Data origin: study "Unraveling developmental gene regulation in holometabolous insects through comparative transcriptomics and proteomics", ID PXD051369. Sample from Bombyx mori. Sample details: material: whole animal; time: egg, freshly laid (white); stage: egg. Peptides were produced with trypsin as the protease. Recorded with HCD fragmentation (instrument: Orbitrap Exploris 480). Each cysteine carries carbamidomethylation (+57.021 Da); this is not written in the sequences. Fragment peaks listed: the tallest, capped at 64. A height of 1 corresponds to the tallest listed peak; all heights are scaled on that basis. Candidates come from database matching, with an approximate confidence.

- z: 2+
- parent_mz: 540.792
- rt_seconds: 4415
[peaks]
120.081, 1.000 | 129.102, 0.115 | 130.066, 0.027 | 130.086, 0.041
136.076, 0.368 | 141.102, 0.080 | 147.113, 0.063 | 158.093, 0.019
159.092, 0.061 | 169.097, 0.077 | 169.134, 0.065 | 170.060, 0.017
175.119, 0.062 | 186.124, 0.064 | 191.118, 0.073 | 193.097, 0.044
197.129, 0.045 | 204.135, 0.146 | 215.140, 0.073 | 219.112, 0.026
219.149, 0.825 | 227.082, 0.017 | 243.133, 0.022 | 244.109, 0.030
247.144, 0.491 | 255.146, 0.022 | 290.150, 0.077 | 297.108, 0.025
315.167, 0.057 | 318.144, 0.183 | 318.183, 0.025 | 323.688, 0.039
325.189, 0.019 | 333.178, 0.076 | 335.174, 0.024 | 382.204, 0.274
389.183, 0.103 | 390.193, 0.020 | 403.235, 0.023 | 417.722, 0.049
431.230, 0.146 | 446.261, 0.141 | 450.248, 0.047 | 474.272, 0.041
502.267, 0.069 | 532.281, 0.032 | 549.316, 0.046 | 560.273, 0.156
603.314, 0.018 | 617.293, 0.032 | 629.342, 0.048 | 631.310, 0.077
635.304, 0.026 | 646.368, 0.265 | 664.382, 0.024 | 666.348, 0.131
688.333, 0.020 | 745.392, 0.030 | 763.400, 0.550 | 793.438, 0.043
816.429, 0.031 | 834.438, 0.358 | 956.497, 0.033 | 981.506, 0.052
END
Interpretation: unidentified
Measured neutral mass: 1079.569 Da